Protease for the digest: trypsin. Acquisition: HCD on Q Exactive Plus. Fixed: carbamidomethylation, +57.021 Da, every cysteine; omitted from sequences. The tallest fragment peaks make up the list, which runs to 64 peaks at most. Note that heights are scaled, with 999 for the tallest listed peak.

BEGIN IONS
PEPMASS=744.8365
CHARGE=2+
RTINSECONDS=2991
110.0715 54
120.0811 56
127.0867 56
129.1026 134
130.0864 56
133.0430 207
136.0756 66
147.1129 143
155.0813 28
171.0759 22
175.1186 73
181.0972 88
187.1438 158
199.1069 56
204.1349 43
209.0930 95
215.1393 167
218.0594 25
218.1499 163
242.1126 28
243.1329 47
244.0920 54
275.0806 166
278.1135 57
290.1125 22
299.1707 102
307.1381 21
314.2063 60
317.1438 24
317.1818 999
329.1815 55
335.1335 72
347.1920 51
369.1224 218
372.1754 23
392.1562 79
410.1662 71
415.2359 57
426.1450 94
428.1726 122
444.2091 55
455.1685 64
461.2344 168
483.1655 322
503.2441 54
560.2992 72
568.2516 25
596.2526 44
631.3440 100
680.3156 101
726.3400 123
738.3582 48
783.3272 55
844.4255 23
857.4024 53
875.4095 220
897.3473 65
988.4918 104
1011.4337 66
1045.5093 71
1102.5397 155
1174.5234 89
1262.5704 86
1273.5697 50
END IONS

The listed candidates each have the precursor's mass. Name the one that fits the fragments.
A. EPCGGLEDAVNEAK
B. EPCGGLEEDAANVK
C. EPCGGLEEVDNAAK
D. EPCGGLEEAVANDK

A, EPCGGLEDAVNEAK.

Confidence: near certain
Annotation:
| m/z | ion |
|---|---|
| 129.1026 | y1-H2O |
| 130.0864 | y1-NH3 |
| 133.0430 | imm(C(cam)) |
| 147.1129 | y1 |
| 199.1069 | a2 |
| 209.0930 | b2-H2O |
| 218.1499 | y2 |
| 275.0806 | int. CGG |
| 329.1815 | y3-H2O |
| 347.1920 | y3 |
| 369.1224 | b3-H2O |
| 426.1450 | b4-H2O |
| 444.2091 | y4-NH3 |
| 461.2344 | y4 |
| 483.1655 | b5-H2O |
| 560.2992 | y5 |
| 596.2526 | b6-H2O |
| 631.3440 | y6 |
| 680.3156 | y13²⁺ |
| 857.4024 | y8-H2O |
| 875.4095 | y8 |
| 988.4918 | y9 |
| 1045.5093 | y10 |
| 1102.5397 | y11 |
| 1262.5704 | y12 |